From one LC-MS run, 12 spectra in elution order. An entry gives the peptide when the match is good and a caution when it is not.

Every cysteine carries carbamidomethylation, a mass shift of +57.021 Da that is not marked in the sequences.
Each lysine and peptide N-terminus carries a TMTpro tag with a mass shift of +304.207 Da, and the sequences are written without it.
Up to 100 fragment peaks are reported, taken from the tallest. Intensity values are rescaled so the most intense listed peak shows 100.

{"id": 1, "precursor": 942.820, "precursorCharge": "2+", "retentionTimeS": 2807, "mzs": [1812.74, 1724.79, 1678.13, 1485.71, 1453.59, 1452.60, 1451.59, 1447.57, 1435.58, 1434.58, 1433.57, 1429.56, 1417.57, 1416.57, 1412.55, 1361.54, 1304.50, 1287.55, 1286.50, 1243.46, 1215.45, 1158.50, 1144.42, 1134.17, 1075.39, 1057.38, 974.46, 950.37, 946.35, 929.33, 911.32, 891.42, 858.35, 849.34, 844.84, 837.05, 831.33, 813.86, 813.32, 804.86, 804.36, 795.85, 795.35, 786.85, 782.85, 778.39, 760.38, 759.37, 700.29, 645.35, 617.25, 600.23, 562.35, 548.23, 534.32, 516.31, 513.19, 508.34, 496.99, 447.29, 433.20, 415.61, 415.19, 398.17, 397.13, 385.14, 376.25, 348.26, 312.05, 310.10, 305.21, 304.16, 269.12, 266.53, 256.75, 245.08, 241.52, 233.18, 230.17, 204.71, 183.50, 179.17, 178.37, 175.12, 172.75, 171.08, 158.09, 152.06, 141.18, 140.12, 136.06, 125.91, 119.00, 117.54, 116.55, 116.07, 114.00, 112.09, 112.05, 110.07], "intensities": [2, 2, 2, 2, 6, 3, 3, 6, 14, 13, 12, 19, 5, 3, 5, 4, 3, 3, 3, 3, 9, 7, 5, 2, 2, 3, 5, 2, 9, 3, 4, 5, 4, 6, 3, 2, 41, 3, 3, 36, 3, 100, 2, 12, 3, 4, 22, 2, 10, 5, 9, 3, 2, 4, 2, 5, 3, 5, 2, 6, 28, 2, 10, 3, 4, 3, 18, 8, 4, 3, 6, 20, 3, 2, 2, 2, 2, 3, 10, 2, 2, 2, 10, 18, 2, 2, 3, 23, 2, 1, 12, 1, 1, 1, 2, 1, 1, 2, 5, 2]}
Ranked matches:
- AAS[+79.9663]EDMT[+79.9663]S[+79.9663]DEER, probability 0.80
- something else, probability 0.20
Explained peaks: y3 at 433.20 | b5-H3PO4 at 760.38 | y2 at 304.16 | b1 at 376.25 | y1 at 175.12 | y3-H2O at 415.19 | y5-H3PO4 at 617.25 | a1 at 348.26 | intact tag at 305.21 | b2 at 447.29 | b3-H3PO4 at 516.31 | b4-H3PO4 at 645.35 | b6-H3PO4 at 891.42 | y4 at 548.23 | b5 at 858.35 | y1-NH3 at 158.09 | R-NH3 immonium at 112.09

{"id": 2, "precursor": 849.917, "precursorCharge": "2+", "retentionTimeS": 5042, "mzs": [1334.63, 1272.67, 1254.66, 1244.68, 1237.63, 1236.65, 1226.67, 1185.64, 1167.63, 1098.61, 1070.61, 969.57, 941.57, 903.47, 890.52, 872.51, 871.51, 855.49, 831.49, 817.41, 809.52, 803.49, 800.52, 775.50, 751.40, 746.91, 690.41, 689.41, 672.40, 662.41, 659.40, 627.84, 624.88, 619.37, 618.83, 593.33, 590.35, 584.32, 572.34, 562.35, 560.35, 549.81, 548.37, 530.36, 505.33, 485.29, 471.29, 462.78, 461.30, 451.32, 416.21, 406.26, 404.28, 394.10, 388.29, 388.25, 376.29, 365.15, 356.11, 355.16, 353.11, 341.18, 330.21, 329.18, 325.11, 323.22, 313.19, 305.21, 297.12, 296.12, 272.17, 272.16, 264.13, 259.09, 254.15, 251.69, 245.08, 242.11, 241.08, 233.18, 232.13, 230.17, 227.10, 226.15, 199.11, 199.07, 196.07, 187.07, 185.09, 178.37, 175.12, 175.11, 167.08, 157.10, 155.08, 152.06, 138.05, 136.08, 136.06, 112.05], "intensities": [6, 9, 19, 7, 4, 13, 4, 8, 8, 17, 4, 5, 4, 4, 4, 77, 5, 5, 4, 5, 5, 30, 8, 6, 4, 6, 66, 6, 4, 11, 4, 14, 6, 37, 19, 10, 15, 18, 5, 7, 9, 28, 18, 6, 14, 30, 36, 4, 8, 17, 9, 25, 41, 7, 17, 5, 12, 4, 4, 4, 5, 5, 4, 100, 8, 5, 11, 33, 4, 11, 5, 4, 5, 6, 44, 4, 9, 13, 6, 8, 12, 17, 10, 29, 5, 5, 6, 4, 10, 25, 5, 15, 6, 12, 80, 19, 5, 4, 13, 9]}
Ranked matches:
- VTNAIS[+79.9663]PESSPGVG, probability 0.98
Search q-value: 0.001
Protein match: Pericentriolar material 1 protein (Pcm1, Q9R0L6)
Species: Mus musculus
Order taken from the database: S6-S9, V13-G14
Explained peaks: y4 at 329.18 | b6-H3PO4 at 872.51 | b4 at 690.41 | internal PGV at 254.15 | b1 at 404.28 | b3 at 619.37 | intact tag at 305.21 | b5 at 803.49 | b8-H3PO4 at 1098.61 | y2 at 175.11 | b2 at 505.33 | internal SPG at 242.11 | a1 at 376.29 | y2-H2O at 157.10 | y3 at 232.13 | a4 at 662.41 | y5 at 416.21 | b10-H3PO4 at 1272.67 | b9-H3PO4 at 1185.64 | internal S[+79.9663]PE at 394.10 | a5 at 775.50 | internal SPGV at 341.18 | b7-H3PO4 at 969.57 | b4-H2O at 672.40

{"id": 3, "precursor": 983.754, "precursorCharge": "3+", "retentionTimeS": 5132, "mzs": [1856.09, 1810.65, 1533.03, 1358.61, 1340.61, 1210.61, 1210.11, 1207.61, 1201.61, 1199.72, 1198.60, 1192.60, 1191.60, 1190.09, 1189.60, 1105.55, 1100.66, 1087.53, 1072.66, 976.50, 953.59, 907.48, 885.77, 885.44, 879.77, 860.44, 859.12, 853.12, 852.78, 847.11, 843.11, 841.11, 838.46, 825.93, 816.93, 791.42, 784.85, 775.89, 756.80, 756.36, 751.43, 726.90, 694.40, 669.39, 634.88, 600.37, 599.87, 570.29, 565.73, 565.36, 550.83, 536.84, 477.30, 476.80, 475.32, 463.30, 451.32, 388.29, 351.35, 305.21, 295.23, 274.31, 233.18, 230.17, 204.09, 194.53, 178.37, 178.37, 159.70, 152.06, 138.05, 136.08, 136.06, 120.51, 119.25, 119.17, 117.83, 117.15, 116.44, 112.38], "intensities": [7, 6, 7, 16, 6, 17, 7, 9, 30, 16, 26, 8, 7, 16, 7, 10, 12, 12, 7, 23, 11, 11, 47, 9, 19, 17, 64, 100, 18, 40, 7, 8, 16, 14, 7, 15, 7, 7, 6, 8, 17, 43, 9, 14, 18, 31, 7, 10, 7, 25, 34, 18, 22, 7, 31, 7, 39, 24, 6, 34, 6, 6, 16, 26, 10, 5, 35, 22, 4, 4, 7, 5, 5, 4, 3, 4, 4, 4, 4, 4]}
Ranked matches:
- SKEFVS[+79.9663]S[+79.9663]DES[+79.9663]S[+79.9663]SGENK, probability 0.95
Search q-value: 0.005
Protein match: FACT complex subunit SSRP1 (Ssrp1, Q08943)
Species: Mus musculus
Order taken from the database: S1-E3, S6-S11
Explained peaks: y1 at 451.32 | b4^2 at 550.83 | intact tag at 305.21 | b5^2 at 600.37 | y2 at 565.36 | b3^2 at 477.30 | b6-H3PO4^2 at 634.88 | y4 at 751.43 | b5 at 1199.72 | y5 at 838.46 | b4 at 1100.66 | b3 at 953.59 | y6-H3PO4 at 907.48 | y3 at 694.40 | b8-H3PO4^2 at 775.89

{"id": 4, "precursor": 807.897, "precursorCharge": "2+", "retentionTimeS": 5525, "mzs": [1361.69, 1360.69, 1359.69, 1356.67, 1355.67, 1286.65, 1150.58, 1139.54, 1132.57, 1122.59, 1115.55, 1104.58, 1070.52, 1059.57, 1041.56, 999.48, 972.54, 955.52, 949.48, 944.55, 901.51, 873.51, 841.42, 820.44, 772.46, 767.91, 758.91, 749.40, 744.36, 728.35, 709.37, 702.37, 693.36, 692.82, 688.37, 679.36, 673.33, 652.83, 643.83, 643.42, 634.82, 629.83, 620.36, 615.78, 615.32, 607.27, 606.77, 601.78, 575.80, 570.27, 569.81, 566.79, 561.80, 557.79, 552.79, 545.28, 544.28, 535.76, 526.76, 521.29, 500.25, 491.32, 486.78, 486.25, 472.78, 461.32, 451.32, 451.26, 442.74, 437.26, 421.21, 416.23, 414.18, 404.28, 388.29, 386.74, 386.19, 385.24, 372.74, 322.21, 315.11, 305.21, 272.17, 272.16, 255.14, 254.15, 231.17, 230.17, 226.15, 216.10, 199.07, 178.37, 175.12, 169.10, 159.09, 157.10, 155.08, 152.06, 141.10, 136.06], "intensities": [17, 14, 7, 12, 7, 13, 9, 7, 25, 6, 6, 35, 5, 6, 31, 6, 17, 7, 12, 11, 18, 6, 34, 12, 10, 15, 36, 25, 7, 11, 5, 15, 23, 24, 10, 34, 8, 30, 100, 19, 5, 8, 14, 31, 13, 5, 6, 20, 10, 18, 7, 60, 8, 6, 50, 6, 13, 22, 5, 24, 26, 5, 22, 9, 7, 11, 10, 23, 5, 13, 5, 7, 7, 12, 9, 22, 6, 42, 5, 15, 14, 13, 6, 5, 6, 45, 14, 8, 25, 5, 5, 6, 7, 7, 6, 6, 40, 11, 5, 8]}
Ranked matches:
- RLS[+79.9663]EEACPGVL, probability 0.99
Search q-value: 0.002
Protein match: A-kinase anchor protein 1, mitochondrial (Akap1, O08715)
Species: Mus musculus
Order taken from the database: L2-E5, P8-G9, V10-L11
Explained peaks: b9-H3PO4^2 at 643.83 | b7-H3PO4^2 at 566.79 | internal PGV at 254.15 | y4 at 385.24 | p-H3PO4^2 at 758.91 | b7^2 at 615.78 | b5^2 at 500.25 | b7-H3PO4 at 1132.57 | b9^2 at 692.82 | b10-H3PO4^2 at 693.36 | b5-H3PO4^2 at 451.26 | b6-H3PO4^2 at 486.78 | b6^2 at 535.76 | b3-H3PO4 at 643.42 | b5-H3PO4 at 901.51 | b6-H3PO4 at 972.54 | y2 at 231.17 | internal CPG at 315.11 | b8-H3PO4^2 at 615.32 | intact tag at 305.21 | b9-H3PO4 at 1286.65 | b1 at 461.32 | b4-H3PO4 at 772.46 | internal CPGV at 414.18 | b7-H2O^2 at 606.77 | b5 at 999.48 | y5 at 545.28 | b6 at 1070.52 | b6-H2O^2 at 526.76 | b7-NH3^2 at 607.27

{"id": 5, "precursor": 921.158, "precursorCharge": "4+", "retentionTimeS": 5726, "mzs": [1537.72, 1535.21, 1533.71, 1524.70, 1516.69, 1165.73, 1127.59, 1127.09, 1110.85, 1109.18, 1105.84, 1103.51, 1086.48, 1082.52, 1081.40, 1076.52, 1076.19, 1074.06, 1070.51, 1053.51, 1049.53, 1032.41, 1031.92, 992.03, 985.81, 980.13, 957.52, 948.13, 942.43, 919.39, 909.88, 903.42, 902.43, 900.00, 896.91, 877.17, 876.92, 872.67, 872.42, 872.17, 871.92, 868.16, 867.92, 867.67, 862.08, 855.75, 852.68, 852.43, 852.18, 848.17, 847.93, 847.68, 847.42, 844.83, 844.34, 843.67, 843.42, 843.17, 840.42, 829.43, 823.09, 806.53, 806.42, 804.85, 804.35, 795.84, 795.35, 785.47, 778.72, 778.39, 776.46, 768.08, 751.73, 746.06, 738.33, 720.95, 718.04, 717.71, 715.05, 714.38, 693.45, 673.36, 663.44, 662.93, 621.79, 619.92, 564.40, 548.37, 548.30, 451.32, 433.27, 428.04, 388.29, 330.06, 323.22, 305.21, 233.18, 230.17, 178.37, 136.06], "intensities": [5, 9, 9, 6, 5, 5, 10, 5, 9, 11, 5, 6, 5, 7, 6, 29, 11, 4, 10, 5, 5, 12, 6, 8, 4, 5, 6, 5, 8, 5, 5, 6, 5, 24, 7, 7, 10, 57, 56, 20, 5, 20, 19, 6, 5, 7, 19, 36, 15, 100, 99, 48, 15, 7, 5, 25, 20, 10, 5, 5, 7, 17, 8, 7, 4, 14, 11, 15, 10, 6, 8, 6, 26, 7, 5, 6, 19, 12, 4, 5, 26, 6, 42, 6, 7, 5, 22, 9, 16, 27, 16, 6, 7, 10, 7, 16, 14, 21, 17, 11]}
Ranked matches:
- QNGS[+79.9663]NDS[+79.9663]DRYS[+79.9663]DNDEDSKIELK, probability 0.65
- QNGS[+79.9663]NDS[+79.9663]DRY[+79.9663]SDNDEDSKIELK, probability 0.10
- QNGS[+79.9663]NDSDRY[+79.9663]S[+79.9663]DNDEDSKIELK, probability 0.10
- QNGSNDS[+79.9663]DRY[+79.9663]S[+79.9663]DNDEDSKIELK, probability 0.10
Protein match: Lamina-associated polypeptide 2, isoforms beta/delta/epsilon/gamma (Tmpo, Q61029)
Species: Mus musculus
Explained peaks for the first candidate: y6^2 at 663.44 | y1 at 451.32 | y3 at 693.45 | y10^2 at 900.00 | y2 at 564.40 | y4 at 806.53 | b1 at 433.27 | intact tag at 305.21 | y8^2 at 785.47 | y8-H2O^2 at 776.46 | y12-H3PO4^2 at 992.03 | y7^2 at 720.95 | y11^2 at 957.52 | b4-H3PO4 at 673.36 | y5^2 at 619.92 | b6-H3PO4 at 902.43

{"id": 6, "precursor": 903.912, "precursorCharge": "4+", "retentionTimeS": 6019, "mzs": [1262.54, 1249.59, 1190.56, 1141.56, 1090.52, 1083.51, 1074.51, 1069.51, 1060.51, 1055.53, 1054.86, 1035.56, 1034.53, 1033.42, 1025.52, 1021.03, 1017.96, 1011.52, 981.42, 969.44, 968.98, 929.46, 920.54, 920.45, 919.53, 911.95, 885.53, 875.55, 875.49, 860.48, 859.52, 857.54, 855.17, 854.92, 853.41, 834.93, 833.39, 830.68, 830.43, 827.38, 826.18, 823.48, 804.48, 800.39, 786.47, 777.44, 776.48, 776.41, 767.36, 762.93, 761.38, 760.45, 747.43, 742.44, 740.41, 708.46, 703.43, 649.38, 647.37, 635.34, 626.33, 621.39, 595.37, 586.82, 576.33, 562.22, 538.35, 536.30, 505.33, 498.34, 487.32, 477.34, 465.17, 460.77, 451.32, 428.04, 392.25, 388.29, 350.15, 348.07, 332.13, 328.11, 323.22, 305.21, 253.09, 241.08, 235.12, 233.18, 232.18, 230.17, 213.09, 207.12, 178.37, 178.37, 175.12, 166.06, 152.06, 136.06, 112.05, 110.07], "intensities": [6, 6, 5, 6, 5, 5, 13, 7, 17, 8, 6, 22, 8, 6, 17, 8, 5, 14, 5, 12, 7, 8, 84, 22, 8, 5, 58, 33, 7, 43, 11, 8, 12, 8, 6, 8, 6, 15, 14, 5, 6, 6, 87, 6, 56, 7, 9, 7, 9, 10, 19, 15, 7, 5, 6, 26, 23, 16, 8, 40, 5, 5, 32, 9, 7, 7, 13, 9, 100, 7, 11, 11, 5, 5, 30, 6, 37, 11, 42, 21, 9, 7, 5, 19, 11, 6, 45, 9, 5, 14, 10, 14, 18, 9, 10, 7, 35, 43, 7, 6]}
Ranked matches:
- SSGLQT[+79.9663]PECLS[+79.9663]REGS[+79.9663]PIPHDPDLGSK, probability 0.98
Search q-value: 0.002
Protein match: Forkhead box protein K1 (Foxk1, P42128)
Species: Mus musculus
Order taken from the database: S2-G3, T6-S15, P16-I17
Explained peaks: y6 at 920.54 | b6-H3PO4 at 860.48 | internal PHD at 350.15 | y9^2 at 635.34 | b1 at 392.25 | y3 at 595.37 | y1 at 451.32 | y4 at 708.46 | y7 at 1035.56 | intact tag at 305.21 | b4 at 649.38 | y2 at 538.35 | b3 at 536.30 | y8^2 at 586.82 | b5 at 777.44 | internal DPD at 328.11 | internal PHDPD at 562.22 | H immonium at 110.07 | y5 at 823.48 | y11^2 at 740.41 | y9-H2O^2 at 626.33 | y6^2 at 460.77 | internal HDPD at 465.17 | a4 at 621.39

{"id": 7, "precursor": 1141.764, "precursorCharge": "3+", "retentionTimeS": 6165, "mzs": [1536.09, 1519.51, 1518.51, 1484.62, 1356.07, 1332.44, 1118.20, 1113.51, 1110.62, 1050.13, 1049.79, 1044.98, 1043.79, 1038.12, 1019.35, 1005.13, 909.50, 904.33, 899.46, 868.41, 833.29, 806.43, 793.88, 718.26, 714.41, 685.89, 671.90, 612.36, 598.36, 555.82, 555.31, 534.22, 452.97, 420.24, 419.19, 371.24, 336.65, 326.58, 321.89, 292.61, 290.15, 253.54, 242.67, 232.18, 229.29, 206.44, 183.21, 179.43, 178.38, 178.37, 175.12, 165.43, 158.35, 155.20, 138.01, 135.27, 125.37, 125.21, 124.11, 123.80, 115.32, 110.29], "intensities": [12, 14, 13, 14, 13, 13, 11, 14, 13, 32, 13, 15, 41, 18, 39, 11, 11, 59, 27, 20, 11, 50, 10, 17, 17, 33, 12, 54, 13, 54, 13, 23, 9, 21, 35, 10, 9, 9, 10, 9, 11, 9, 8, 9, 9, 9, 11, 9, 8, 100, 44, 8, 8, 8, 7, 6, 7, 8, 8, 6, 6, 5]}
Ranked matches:
- DKEEIFGS[+79.9663]DADS[+79.9663]EDDADS[+79.9663]DDEDR, probability 0.95
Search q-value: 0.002
Protein match: RNA polymerase II-associated factor 1 homolog (Paf1, Q8K2T8)
Species: Mus musculus
Order taken from the database: K2-E4, S8-D19
Explained peaks: y8-H3PO4 at 904.33 | b4^2 at 555.82 | b5^2 at 612.36 | b9-H3PO4^2 at 806.43 | y1 at 175.12 | y9-H3PO4 at 1019.35 | y3 at 419.19 | b6^2 at 685.89 | b11-H3PO4^2 at 899.46 | y4 at 534.22 | b1 at 420.24 | b7^2 at 714.41 | y6-H3PO4 at 718.26 | b4 at 1110.62 | y2 at 290.15 | y7-H3PO4 at 833.29

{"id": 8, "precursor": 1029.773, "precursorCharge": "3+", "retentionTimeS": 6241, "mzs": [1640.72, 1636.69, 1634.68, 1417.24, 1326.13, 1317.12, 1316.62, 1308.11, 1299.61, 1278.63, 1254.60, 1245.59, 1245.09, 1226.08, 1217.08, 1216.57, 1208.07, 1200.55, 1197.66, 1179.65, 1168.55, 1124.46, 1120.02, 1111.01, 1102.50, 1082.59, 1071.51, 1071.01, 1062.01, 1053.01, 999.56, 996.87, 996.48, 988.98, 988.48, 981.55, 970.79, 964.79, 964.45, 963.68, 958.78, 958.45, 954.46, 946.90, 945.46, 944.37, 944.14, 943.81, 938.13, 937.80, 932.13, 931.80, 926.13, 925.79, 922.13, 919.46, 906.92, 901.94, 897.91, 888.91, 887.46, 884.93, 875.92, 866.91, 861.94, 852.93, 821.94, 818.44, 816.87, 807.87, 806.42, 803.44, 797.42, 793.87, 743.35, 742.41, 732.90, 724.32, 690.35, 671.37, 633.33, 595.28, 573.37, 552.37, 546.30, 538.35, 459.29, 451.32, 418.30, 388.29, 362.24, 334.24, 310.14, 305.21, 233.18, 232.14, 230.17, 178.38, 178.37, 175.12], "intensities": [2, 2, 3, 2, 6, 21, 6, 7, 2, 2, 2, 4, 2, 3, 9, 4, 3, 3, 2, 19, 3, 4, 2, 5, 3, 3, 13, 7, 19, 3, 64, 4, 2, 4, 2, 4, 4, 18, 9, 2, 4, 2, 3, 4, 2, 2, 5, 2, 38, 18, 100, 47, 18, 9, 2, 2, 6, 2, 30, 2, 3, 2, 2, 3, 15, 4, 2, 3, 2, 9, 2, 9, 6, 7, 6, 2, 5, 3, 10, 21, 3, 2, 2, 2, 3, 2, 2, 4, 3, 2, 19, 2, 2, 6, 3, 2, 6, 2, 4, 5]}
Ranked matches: unassigned

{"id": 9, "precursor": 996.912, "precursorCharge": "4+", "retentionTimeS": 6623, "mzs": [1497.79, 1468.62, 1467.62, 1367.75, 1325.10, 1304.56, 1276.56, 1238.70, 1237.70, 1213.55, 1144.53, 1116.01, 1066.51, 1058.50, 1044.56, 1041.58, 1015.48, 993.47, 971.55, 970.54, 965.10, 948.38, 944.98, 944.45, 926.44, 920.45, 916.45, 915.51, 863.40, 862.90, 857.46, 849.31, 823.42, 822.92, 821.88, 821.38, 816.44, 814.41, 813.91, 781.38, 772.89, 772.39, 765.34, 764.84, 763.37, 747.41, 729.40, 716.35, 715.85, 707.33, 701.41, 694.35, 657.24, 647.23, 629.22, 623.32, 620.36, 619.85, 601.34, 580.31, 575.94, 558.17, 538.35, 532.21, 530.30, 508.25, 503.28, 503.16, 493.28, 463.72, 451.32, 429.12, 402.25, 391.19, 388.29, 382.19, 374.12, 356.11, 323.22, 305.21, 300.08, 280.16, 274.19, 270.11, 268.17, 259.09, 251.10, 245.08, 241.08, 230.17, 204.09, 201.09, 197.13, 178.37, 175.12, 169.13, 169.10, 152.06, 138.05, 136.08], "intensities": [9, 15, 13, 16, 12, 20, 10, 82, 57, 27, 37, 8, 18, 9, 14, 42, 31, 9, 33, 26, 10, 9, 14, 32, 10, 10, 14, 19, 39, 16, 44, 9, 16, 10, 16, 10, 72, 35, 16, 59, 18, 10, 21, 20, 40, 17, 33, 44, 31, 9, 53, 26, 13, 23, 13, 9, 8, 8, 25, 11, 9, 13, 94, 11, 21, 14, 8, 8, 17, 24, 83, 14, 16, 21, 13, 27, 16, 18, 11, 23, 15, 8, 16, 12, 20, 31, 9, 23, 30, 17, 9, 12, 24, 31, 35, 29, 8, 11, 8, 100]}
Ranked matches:
- GMSNSYAECYPATM[+15.9949]DDMAVDS[+79.9663]DEEVDYSK, probability 0.40
- GMSNSYAECYPAT[+79.9663]MDDM[+15.9949]AVDSDEEVDYSK, probability 0.20
- GMSNSYAECYPAT[+79.9663]M[+15.9949]DDMAVDSDEEVDYSK, probability 0.20
- GMSNSYAECYP[+15.9949]AT[+79.9663]MDDMAVDSDEEVDYSK, probability 0.15
Protein match: Protein Red (Ik, Q9Z1M8)
Species: Mus musculus
Explained peaks for the first candidate: Y immonium at 136.08 | y2 at 538.35 | y1 at 451.32 | y4 at 816.44 | b5 at 781.38 | y3 at 701.41 | b5-H2O at 763.37 | b8 at 1144.53 | b6 at 944.45 | b7 at 1015.48 | b4 at 694.35 | intact tag at 305.21 | internal PATM[+15.9949]DD at 647.23 | b9 at 1304.56 | y5 at 915.51 | internal DEE-H2O at 356.11 | b2 at 493.28 | internal DEE at 374.12 | y12-H3PO4^2 at 821.88 | b10 isotope at 1468.62 | y6 at 1044.56 | a6 at 916.45 | b10 at 1467.62 | internal PATM[+15.9949]D at 532.21 | b3 at 580.31 | b6-H2O at 926.44 | a9 at 1276.56

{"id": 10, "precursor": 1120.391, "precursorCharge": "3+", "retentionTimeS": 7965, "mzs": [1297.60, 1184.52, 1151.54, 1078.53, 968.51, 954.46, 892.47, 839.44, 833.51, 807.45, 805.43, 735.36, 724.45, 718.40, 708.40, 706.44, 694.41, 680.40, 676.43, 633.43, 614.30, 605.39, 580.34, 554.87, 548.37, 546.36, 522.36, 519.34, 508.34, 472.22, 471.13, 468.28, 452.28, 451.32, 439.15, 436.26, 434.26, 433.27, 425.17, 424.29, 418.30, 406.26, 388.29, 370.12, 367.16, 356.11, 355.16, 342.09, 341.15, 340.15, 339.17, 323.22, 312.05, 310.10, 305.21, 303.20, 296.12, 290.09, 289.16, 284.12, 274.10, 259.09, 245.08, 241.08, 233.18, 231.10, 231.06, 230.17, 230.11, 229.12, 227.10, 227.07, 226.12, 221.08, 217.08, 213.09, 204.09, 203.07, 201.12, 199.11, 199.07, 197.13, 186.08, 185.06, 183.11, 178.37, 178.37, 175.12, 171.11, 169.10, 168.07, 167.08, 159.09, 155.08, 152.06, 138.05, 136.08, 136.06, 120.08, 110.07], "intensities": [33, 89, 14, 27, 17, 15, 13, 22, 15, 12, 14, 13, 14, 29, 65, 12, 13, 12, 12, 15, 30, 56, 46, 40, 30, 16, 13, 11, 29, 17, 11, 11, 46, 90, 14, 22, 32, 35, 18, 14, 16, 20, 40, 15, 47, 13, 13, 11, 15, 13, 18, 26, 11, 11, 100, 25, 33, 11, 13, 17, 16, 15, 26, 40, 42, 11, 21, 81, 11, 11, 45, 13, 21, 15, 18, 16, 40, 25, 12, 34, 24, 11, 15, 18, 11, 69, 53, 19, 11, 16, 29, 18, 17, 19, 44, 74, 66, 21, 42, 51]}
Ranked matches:
- FQQMDDDLPES[+79.9663]APES[+79.9663]EGES[+79.9663]EEEDDS, probability 0.65
- something else, probability 0.35
Explained peaks: intact tag at 305.21 | b7 at 1184.52 | b3 at 708.40 | b1 at 452.28 | b2 at 580.34 | F immonium at 120.08 | b8 at 1297.60 | y2-H2O at 203.07 | b4 at 839.44 | b5 at 954.46 | y2 at 221.08 | a1 at 424.29 | a3 at 680.40

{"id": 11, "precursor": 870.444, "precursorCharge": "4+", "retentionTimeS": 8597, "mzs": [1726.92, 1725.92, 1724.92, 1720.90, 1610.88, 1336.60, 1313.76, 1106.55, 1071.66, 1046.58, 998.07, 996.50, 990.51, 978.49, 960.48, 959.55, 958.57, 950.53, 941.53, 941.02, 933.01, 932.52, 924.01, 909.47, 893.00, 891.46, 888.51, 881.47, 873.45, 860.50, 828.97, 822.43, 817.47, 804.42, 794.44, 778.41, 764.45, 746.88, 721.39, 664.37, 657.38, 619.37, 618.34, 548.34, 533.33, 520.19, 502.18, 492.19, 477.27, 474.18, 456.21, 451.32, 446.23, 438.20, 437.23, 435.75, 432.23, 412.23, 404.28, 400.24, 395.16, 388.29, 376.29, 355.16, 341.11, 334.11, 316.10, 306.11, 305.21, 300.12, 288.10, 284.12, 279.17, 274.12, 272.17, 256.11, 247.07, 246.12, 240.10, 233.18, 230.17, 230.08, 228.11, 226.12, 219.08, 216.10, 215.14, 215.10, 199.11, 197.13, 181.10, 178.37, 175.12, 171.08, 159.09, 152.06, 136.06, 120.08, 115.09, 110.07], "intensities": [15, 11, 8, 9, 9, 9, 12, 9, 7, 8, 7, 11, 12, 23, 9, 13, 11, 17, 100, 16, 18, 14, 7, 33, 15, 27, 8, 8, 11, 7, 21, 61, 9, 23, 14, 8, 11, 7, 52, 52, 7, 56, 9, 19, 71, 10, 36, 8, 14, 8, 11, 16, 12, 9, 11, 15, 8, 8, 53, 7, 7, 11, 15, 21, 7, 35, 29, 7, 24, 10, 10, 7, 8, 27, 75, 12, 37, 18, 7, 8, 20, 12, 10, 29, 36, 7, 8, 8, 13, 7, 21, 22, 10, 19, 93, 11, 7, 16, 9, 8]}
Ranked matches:
- ATAAPTAASST[+79.9663]PPPEGATPQPGVHNLPVPTLF, probability 0.35
- ATAAPTAASS[+79.9663]TPPPEGATPQPGVHNLPVPTLF, probability 0.25
- ATAAPTAASSTPPPEGAT[+79.9663]PQPGVHNLPVPTLF, probability 0.15
- something else, probability 0.25
Explained peaks for the first candidate: b4 at 619.37 | intact tag at 305.21 | b3 at 548.34 | F immonium at 120.08 | y17-H2O at 1726.92 | y4 at 477.27 | b8 at 959.55 | b6 at 817.47 | y2 at 279.17 | b7 at 888.51 | H immonium at 110.07 | b9 at 1046.58

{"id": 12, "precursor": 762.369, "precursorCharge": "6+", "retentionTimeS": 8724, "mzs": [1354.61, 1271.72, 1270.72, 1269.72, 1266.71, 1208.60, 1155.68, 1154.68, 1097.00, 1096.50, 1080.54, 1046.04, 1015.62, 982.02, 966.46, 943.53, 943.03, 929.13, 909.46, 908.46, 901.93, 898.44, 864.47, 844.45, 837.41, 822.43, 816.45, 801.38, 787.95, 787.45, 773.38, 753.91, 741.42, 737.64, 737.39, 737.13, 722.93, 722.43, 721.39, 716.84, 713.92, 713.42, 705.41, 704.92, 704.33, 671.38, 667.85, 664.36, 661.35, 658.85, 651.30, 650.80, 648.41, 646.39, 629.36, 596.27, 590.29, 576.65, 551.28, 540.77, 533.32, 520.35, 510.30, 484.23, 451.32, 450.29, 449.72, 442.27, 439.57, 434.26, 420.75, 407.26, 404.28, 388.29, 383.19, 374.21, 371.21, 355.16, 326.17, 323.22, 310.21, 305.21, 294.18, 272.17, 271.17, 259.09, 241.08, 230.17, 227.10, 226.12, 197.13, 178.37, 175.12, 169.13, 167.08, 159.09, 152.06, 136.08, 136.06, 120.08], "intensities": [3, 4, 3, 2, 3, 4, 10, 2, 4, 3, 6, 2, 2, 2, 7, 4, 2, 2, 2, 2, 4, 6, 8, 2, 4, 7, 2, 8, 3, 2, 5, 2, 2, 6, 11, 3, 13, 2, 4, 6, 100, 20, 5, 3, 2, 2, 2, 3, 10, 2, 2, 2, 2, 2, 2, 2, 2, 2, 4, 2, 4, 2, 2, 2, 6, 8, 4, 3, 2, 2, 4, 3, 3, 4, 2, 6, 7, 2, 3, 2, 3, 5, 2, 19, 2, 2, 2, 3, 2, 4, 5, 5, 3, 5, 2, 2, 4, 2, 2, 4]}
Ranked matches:
- EASS[+79.9663]PPTHIQLQEEMEPVEGPAPPVLIQLS[+79.9663]PPNTDAGAR via the M+2 peak, probability 0.75
- EAS[+79.9663]SPPTHIQLQEEMEPVEGPAPPVLIQLS[+79.9663]PPNTDAGAR via the M+2 peak, probability 0.20
Protein match: Apoptotic chromatin condensation inducer in the nucleus (Acin1, Q9JIX8)
Species: Mus musculus
Explained peaks for the first candidate: b4-H3PO4 at 661.35 | y8 at 801.38 | y17-H3PO4^2 at 864.47 | b14^2 at 966.46 | y4 at 374.21 | y11-H3PO4 at 1080.54 | y9 at 898.44 | b10^2 at 716.84 | b11^2 at 773.38 | intact tag at 305.21 | b13^2 at 901.93 | y12-H3PO4 at 1208.60 | y9^2 at 449.72 | b16^2 isotope at 1097.00 | b12^2 at 837.41 | y1 at 175.12 | b16^2 at 1096.50 | y11-H3PO4^2 at 540.77 | y7 at 704.33 | b1 at 434.26 | b8^2 at 596.27 | y10-H3PO4^2 at 484.23 | b10-H3PO4^2 at 667.85 | y6 at 590.29

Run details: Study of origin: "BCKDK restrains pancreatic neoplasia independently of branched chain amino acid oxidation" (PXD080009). Sample origin: Mus musculus. The sample: material: pancreas tissue; extract: phosphopeptide enrichment (Fe-NTA). The proteins underwent trypsin digestion. Fragment spectra were generated by HCD and measured on Orbitrap Fusion Lumos.